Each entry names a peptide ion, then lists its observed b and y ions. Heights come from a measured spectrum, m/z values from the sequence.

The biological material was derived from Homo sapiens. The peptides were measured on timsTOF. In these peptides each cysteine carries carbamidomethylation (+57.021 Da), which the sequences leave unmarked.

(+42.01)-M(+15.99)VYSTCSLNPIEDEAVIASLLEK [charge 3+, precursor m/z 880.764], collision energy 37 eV
589.356(0.549) [y5]
660.393(0.417) [y6]
763.919(0.758) [y14++]
773.477(0.549) [y7]
820.941(1.000) [y15++]
872.545(0.571) [y8]
943.582(0.593) [y9]
1316.694(0.571) [y12]

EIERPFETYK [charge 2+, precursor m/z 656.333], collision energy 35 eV
310.176(0.963) [y2]
411.224(0.889) [y3]
528.278(0.639) [b4]
540.266(0.843) [y4]
687.335(0.389) [y5]
772.399(0.815) [b6]
784.388(0.509) [y6]
901.441(0.574) [b7]
940.489(0.657) [y7]
1002.489(1.000) [b8]
1069.531(0.509) [y8]
1165.552(0.472) [b9]

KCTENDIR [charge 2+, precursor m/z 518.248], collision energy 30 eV
288.203(1.000) [y2]
289.133(0.279) [b2]
517.273(0.418) [y4]
519.223(0.129) [b4]
633.266(0.168) [b5]
646.315(0.450) [y5]
747.363(0.693) [y6]
748.293(0.411) [b6]
861.377(0.089) [b7]
907.394(0.971) [y7]

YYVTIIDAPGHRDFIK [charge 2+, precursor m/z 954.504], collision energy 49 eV
327.134(0.890) [b2]
426.202(1.000) [b3]
527.250(0.440) [b4]
640.334(0.840) [b5]
868.445(0.560) [b7]
872.474(0.440) [y7]
969.526(0.090) [y8]
1040.564(0.090) [y9]
1155.591(0.550) [y10]
1268.675(0.630) [y11]
1381.759(0.100) [y12]

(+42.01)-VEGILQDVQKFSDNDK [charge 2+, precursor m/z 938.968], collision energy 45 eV
491.210(0.924) [y4]
797.404(0.915) [b7]
853.405(0.288) [y7]
981.464(0.712) [y8]
1152.626(1.000) [b10]
1549.786(0.551) [y13]
1606.807(0.093) [y14]

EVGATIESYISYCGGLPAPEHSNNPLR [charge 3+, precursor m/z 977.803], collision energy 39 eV
357.177(0.592) [b4]
458.225(0.425) [b5]
532.269(0.512) [y9++]
567.786(0.523) [y10++]
571.309(0.535) [b6]
616.313(0.345) [y11++]
700.351(0.408) [b7]
700.374(0.477) [y6]
701.365(0.264) [y13++]
729.876(0.270) [y14++]
891.423(0.529) [y16++]
934.939(0.983) [y17++]
950.447(0.184) [b9]
966.475(1.000) [y8]
991.481(0.402) [y18++]
1063.531(0.276) [y9]
1073.013(0.345) [y19++]
1116.529(0.460) [y20++]
1150.563(0.057) [b11]
1181.050(0.345) [y21++]
1237.592(0.132) [y22++]
1288.116(0.684) [y23++]

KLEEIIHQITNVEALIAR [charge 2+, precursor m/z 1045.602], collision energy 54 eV
543.361(0.271) [y5]
613.356(0.667) [b5]
672.404(1.000) [y6]
726.440(0.646) [b6]
771.472(0.792) [y7]
863.499(0.708) [b7]
885.515(0.573) [y8]
986.563(0.469) [y9]
991.557(0.562) [b8]
1099.647(0.260) [y10]
1227.706(0.458) [y11]
1364.765(0.479) [y12]

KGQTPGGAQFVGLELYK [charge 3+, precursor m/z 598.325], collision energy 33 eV
349.185(0.711) [b8++]
413.214(0.270) [b9++]
415.230(0.299) [b4]
423.260(0.341) [y3]
552.303(0.379) [y4]
569.304(0.090) [b6]
626.326(0.346) [b7]
665.387(0.109) [y5]
697.363(0.251) [b8]
722.408(1.000) [y6]
740.396(0.403) [y14++]
821.477(0.299) [y7]
825.421(0.218) [b9]
968.545(0.242) [y8]
972.490(0.336) [b10]

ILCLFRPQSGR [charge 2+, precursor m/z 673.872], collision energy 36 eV
319.172(0.090) [y3]
387.206(0.402) [b3]
544.284(0.451) [y5]
700.385(0.312) [y6]
803.460(1.000) [b6]
900.512(0.639) [b7]
1115.603(0.172) [b9]
1120.568(0.197) [y9]

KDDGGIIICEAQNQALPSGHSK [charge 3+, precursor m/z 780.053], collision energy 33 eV
515.257(0.473) [y5]
583.799(1.000) [y11++]
586.283(0.296) [b6]
612.310(0.531) [y6]
650.814(0.407) [b12++]
683.839(0.288) [y13++]
699.367(0.283) [b7]
707.835(0.460) [b13++]
725.394(0.164) [y7]
796.431(0.261) [y8]
807.383(0.133) [b15++]
812.451(0.221) [b8]
924.490(0.265) [y9]
990.502(0.354) [y19++]
1038.533(0.049) [y10]
1101.525(0.150) [b10]

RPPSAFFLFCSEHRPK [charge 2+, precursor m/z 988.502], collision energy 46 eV
254.161(1.000) [b2]
400.267(0.939) [y3]
537.326(0.988) [y4]
666.368(0.390) [y5]
753.400(0.390) [y6]
1060.499(0.988) [y8]
1063.572(0.610) [b9]